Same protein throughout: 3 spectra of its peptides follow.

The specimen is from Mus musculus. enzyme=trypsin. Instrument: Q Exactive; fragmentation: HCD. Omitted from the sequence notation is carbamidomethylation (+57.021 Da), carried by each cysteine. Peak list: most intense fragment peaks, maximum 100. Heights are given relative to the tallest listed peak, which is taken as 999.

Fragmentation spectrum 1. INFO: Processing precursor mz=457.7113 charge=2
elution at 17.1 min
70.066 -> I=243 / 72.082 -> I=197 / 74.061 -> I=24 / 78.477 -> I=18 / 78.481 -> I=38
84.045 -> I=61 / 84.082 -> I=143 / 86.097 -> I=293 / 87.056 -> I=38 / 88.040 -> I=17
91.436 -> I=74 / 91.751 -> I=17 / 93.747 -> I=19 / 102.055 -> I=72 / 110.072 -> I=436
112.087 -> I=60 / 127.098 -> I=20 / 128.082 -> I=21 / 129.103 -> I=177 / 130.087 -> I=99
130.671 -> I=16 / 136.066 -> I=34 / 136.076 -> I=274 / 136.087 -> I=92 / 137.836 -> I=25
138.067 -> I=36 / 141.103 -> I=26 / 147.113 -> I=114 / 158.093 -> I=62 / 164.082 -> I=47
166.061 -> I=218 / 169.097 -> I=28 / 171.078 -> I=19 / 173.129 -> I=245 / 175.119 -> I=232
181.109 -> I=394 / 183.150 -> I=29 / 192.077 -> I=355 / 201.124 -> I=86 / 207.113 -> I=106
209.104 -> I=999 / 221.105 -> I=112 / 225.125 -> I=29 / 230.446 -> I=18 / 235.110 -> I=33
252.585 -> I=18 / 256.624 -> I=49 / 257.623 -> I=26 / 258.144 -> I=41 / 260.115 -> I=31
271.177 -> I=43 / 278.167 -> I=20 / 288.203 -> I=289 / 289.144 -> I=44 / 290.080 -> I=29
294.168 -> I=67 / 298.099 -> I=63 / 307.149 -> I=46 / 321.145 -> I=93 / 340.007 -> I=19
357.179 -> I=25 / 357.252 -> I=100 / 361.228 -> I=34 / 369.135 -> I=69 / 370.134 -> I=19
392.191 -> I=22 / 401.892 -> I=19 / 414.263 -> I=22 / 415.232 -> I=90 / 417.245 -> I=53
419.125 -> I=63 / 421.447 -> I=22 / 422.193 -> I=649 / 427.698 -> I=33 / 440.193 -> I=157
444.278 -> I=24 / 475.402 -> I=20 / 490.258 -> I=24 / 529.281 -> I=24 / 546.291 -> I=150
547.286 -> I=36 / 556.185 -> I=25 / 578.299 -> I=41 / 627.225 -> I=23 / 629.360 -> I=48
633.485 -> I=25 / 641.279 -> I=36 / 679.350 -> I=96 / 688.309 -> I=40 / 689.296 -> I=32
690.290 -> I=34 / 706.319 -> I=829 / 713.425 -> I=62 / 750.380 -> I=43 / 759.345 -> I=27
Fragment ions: 175.119 y1 +R; 288.203 y2 +L; 417.245 y3 +E; 546.291 y4 +E; 706.319 y5 +C; 422.193 y6^2+ +H; 209.104 b2 +AH; 369.135 b3 +C; 627.225 b5 +EE; 158.093 y1-NH3; 271.177 y2-NH3; 688.309 y5-H2O; 689.296 y5-NH3; 181.109 a2; 290.080 int. CE; 298.099 int. HC; 419.125 int. CEE; 556.185 int. HCEE; 84.045 immonium E-H2O; 86.097 immonium L/I; 102.055 immonium E; 110.072 immonium H; 112.087 immonium R-NH3
Call: AHCEELR
Est. probability: 0.99

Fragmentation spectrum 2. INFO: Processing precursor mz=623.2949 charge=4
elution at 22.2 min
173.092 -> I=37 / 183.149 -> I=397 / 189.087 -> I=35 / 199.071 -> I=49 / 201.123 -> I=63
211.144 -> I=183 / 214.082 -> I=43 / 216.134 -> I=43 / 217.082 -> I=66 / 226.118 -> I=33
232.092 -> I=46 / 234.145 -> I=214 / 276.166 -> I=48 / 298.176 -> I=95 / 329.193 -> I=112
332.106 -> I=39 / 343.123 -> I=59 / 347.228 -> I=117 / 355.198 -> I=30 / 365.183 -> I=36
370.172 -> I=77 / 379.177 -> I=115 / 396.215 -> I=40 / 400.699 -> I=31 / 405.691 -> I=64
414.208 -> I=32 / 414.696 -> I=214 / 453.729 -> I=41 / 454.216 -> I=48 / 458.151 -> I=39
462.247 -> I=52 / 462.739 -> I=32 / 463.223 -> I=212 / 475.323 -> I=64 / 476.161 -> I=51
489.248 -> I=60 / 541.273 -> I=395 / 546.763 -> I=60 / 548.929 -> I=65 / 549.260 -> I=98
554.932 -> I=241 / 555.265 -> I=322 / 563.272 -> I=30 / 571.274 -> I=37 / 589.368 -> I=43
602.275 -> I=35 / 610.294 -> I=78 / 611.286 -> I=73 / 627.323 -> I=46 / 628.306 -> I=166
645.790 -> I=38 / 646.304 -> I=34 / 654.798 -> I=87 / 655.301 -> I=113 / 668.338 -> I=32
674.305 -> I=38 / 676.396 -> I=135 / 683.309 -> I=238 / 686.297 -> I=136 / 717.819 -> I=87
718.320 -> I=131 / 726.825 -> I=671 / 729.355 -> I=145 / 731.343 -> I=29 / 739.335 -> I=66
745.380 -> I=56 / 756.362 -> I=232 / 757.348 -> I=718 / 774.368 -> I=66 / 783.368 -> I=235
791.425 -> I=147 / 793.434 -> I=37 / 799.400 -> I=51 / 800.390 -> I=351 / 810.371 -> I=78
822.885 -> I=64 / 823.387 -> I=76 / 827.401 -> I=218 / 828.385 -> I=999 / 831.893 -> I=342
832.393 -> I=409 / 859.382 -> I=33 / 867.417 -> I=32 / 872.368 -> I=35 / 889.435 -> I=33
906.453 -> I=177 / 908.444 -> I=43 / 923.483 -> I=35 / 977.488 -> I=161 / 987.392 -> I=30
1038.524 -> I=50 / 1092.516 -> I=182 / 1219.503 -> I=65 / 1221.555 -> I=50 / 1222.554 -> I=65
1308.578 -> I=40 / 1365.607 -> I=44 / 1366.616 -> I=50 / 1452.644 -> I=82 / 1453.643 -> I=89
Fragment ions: 234.145 y2 +SK; 347.228 y3 +L; 475.323 y4 +K; 589.368 y5 +N; 676.396 y6 +S; 791.425 y7 +D; 396.215 y7^2+; 906.453 y8 +D; 453.729 y8^2+; 977.488 y9 +A; 489.248 y9^2+; 1092.516 y10 +D; 546.763 y10^2+; 1221.555 y11 +E; 611.286 y11^2+; 1308.578 y12 +S; 654.798 y12^2+; 1365.607 y13 +G; 683.309 y13^2+; 1452.644 y14 +S; 726.825 y14^2+; 783.368 y15^2+ +L; 831.893 y16^2+ +P; 554.932 y16^3+; 867.417 y17^2+ +A; 173.092 b2 +TA; 329.193 b3 +R; 541.273 b5 +PN[Deamidated]; 628.306 b6 +S; 757.348 b7 +E; 379.177 b7^2+; 828.385 b8 +A; 414.696 b8^2+; 463.223 b9^2+ +P; 1038.524 b10 +L; 216.134 y2-H2O; 602.275 y11-H2O^2+; 645.790 y12-H2O^2+; 674.305 y13-H2O^2+; 717.819 y14-H2O^2+; 774.368 y15-H2O^2+; 822.885 y16-H2O^2+; 823.387 y16-NH3^2+; 610.294 b6-H2O; 739.335 b7-H2O; 370.172 b7-H2O^2+; 810.371 b8-H2O; 405.691 b8-H2O^2+; 454.216 b9-H2O^2+; 729.355 a7; 800.390 a8; 183.149 int. PL-CO; 189.087 int. SE-CO; 199.071 int. SE-H2O; 201.123 int. LS; 211.144 int. PL; 214.082 int. SGS-H2O; 217.082 int. SE; 232.092 int. SGS; 298.176 int. PLS; 332.106 int. N[Deamidated]SE; 355.198 int. PLSG; 571.274 int. PLSGSE; 555.265 y16^3+ 13C; 655.301 y12^2+ 13C; 718.320 y14-H2O^2+ 13C; 832.393 y16^2+ 13C; 1222.554 y11 13C; 1366.616 y13 13C; 1453.643 y14 13C
Call: TARPN[Deamidated]SEAPLSGSEDADDSNKLSK
Est. probability: 0.98

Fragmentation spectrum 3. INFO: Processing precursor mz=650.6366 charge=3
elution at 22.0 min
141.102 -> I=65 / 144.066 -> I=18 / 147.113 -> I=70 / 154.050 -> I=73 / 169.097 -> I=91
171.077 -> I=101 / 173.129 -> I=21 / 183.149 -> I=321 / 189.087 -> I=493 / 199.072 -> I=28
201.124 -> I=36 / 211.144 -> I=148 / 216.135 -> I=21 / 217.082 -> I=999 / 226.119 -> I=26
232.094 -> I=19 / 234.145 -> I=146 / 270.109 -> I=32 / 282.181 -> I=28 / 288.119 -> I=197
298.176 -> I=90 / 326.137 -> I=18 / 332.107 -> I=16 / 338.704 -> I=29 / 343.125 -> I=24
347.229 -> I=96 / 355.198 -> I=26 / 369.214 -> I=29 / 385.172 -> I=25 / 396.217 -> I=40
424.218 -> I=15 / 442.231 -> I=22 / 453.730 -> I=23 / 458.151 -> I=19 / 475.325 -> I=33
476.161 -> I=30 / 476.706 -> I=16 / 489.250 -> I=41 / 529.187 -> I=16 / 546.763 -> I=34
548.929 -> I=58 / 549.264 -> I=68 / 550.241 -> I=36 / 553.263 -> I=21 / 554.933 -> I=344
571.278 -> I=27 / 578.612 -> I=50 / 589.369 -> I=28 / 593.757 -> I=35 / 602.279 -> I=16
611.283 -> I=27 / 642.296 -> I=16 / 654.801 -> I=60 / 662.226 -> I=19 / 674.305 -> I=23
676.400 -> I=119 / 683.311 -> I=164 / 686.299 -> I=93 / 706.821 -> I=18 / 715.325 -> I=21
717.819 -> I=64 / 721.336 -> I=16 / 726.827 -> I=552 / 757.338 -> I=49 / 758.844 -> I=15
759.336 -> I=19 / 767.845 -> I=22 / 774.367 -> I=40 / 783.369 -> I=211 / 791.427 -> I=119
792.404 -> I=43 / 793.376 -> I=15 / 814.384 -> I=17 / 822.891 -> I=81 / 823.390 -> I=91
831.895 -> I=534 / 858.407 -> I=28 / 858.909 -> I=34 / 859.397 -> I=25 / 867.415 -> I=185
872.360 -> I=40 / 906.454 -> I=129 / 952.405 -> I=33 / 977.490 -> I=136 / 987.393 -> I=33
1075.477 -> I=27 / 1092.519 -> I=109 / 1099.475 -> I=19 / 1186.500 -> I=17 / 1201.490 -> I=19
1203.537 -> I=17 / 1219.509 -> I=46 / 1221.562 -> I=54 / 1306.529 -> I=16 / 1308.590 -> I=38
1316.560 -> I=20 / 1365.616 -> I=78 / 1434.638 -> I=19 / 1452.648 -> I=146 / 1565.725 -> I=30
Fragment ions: 147.113 y1 +K; 234.145 y2 +S; 347.229 y3 +L; 475.325 y4 +K; 589.369 y5 +N; 676.400 y6 +S; 338.704 y6^2+; 791.427 y7 +D; 396.217 y7^2+; 906.454 y8 +D; 453.730 y8^2+; 977.490 y9 +A; 489.250 y9^2+; 1092.519 y10 +D; 546.763 y10^2+; 1221.562 y11 +E; 611.283 y11^2+; 1308.590 y12 +S; 654.801 y12^2+; 1365.616 y13 +G; 683.311 y13^2+; 1452.648 y14 +S; 726.827 y14^2+; 1565.725 y15 +L; 783.369 y15^2+; 831.895 y16^2+ +P; 554.933 y16^3+; 867.415 y17^2+ +A; 578.612 y17^3+; 217.082 b2 +SE; 288.119 b3 +A; 385.172 b4 +P; 216.135 y2-H2O; 602.279 y11-H2O^2+; 674.305 y13-H2O^2+; 1434.638 y14-H2O; 717.819 y14-H2O^2+; 774.367 y15-H2O^2+; 822.891 y16-H2O^2+; 823.390 y16-NH3^2+; 858.407 y17-H2O^2+; 858.909 y17-NH3^2+; 199.072 b2-H2O; 270.109 b3-H2O; 189.087 a2; 141.102 int. AP-CO; 169.097 int. AP; 173.129 int. LS-CO; 183.149 int. PL-CO; 201.124 int. LS; 211.144 int. PL; 232.094 int. SGS; 282.181 int. APL; 298.176 int. PLS; 332.107 int. SED; 355.198 int. PLSG; 369.214 int. APLS; 442.231 int. PLSGS
Call: SEAPLSGSEDADDSNKLSK
Est. probability: 0.99

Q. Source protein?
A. Eukaryotic translation initiation factor 5B (Eif5b, Q05D44).

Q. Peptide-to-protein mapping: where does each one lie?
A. TARPNSEAPLSGSEDADDSNKLSK (127-150), SEAPLSGSEDADDSNKLSK (132-150), AHCEELR (847-853).

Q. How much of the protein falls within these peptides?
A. Coverage = 31/1216 residues = 3%.